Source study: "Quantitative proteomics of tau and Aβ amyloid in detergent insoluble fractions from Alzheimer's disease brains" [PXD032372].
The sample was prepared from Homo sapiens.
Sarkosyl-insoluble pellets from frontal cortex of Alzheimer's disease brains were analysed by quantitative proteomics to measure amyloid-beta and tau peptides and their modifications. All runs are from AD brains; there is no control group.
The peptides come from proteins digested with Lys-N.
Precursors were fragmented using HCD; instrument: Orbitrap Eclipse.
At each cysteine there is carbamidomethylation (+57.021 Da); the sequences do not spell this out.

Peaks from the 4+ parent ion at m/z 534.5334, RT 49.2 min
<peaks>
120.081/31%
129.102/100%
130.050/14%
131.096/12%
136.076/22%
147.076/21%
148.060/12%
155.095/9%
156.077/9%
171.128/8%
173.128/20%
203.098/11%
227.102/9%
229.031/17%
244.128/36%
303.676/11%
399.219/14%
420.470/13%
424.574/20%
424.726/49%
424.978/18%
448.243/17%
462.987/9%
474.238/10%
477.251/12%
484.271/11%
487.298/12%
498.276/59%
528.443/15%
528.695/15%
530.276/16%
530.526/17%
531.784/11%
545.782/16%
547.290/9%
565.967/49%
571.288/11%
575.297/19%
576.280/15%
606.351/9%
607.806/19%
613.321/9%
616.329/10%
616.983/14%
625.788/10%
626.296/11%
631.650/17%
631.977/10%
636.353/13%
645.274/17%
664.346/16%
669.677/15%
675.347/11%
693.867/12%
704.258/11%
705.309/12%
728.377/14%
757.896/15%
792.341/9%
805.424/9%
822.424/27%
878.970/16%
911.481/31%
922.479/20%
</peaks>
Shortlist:
1. KYSLEQDIREKEEAIRQ, firm, 99%
Calculated mass: 2134.1018 Da | Order not fixed by the main ion series: I8-E12, A14-R16
What each peak is:
y(1)-NH3: 130.050
imm(Y): 136.076
y(1): 147.076
y(10)(3+): 424.574
y(4): 487.298
p-NH3(4+): 530.276
p-NH3(4+)+i: 530.526
y(5): 616.329
y(10)(2+): 636.353
y(16)(3+): 669.677
y(11)(2+): 693.867
y(12)(2+): 757.896
y(13)(2+): 822.424
y(14)(2+): 878.970
y(15)(2+): 922.479